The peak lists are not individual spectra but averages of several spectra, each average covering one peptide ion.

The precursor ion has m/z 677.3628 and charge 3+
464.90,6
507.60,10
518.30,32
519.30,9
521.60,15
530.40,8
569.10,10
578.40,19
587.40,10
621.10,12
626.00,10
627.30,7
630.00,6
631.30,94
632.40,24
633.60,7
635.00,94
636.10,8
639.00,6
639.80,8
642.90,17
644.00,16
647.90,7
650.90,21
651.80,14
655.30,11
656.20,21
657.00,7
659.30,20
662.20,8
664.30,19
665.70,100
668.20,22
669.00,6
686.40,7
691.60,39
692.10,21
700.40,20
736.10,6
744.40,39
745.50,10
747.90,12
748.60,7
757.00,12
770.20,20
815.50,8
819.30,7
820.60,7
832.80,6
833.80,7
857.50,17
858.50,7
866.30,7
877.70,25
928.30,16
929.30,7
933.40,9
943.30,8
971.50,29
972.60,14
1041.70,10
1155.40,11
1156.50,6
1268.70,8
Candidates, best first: {"EFNTGM[Oxidation]HIINLLLNGSLK": 0.99}
Chemical formula: C90H148N24O27S
Species: Schizosaccharomyces pombe
Order not fixed by the main ion series: E1-F2, G5-I9, N14-K18
Fragment annotation: 518.30 = y_5, 631.30 = y_6, 744.40 = y_7, 857.50 = y_8, 971.50 = y_9, 770.20 = y_14^2, 820.60 = y_15^2, 877.70 = y_16^2, 530.40 = b_9^2, 587.40 = b_10^2, 700.40 = b_12^2, 757.00 = b_13^2, 928.30 = b_8-H2O, 578.40 = b_10-H2O^2, 747.90 = b_13-H2O^2, 933.40 = b_17-H2O^2, 668.20 = a_6 or y_12^2, 519.30 = y_5 M+1, 632.40 = y_6 M+1, 745.50 = y_7 M+1, 858.50 = y_8 M+1, 972.60 = y_9 M+1

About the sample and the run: Source organism: Schizosaccharomyces pombe. Ions fragmented via CID. MS2 resolution: low (0.5 m/z tolerance).